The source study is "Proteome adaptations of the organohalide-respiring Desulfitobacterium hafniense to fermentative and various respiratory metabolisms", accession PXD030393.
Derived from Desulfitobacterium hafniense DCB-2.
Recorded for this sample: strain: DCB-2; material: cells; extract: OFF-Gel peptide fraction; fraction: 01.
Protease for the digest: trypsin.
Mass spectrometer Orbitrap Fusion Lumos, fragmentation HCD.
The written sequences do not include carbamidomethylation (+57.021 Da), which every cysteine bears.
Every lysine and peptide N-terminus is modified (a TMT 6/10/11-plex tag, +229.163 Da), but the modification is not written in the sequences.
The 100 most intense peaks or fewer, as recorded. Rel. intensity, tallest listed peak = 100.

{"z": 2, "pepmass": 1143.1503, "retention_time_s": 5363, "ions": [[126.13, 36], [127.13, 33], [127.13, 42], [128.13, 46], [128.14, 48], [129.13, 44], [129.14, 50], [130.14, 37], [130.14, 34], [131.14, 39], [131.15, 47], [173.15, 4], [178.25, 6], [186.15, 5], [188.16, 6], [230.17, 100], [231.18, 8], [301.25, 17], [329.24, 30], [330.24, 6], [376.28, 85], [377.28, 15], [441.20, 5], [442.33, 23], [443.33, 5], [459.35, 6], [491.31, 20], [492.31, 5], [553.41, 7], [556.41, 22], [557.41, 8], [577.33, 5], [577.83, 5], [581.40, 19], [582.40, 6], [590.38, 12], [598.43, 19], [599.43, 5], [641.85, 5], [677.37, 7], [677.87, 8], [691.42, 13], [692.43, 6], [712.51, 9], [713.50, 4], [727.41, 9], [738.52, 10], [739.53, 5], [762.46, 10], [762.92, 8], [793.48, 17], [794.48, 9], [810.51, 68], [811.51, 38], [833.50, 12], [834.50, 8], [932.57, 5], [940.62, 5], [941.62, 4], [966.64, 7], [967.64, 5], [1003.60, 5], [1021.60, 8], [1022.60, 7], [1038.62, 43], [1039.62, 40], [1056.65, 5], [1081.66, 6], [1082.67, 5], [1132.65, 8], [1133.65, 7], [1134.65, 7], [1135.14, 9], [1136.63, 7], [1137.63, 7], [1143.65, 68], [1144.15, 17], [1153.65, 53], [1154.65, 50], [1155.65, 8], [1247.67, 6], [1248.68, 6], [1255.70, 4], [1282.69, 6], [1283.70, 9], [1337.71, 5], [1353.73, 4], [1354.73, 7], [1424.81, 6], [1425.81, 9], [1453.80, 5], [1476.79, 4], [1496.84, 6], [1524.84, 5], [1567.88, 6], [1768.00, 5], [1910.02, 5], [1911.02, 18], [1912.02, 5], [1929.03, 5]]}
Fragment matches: y1 at 376.28; y2 at 491.31; y3 at 590.38; y4 at 691.42; y5 at 762.46; y6 at 833.50; y7 at 932.57; y8 at 1003.60; y9 at 1132.65; y10 at 1247.67; b1 at 329.24; b2 at 442.33; b3 at 598.43; b5 at 810.51; b7 at 1038.62; b8 at 1153.65; b8++ at 577.33; b9 at 1282.69; b9++ at 641.85; b10 at 1353.73; b10++ at 677.37; b16 at 1910.02; b3-NH3 at 581.40; b5-NH3 at 793.48; b7-NH3 at 1021.60; b8-NH3 at 1136.63; a1 at 301.25; internal-PDLD at 441.20; whole tag at 230.17; reporter ion at 126.13; reporter ion at 127.13; reporter ion at 127.13; reporter ion at 128.13; reporter ion at 128.14; reporter ion at 129.13; reporter ion at 129.14; reporter ion at 130.14; reporter ion at 130.14; reporter ion at 131.14; reporter ion at 131.15; whole tag M+1 at 231.18; b1 M+1 at 330.24; y1 M+1 at 377.28; b2 M+1 at 443.33; y2 M+1 at 492.31; b8++ M+1 at 577.83; b3-NH3 M+1 at 582.40; b3 M+1 at 599.43; b10++ M+1 at 677.87; y4 M+1 at 692.43; b5-NH3 M+1 at 794.48; b5 M+1 at 811.51; y6 M+1 at 834.50; b7-NH3 M+1 at 1022.60; b7 M+1 at 1039.62; y9 M+1 at 1133.65; y9 M+2 at 1134.65; b8-NH3 M+1 at 1137.63; b8 M+1 at 1154.65; b8 M+2 at 1155.65; y10 M+1 at 1248.68; b9 M+1 at 1283.70; b10 M+1 at 1354.73
Best candidate: VIRPDLDDEAVAATVDK 0.99
Molecular formula: C94[13C]8H171N23[15N]2O33; Precursor error: +7.9 ppm; Matched intensity: 81%; Bonds covered: 14 of 16; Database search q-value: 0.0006; Protein's organism: Desulfitobacterium hafniense; Termini: one end was not made by the enzyme; Order not fixed by the main ion series: P4-D5, L6-D7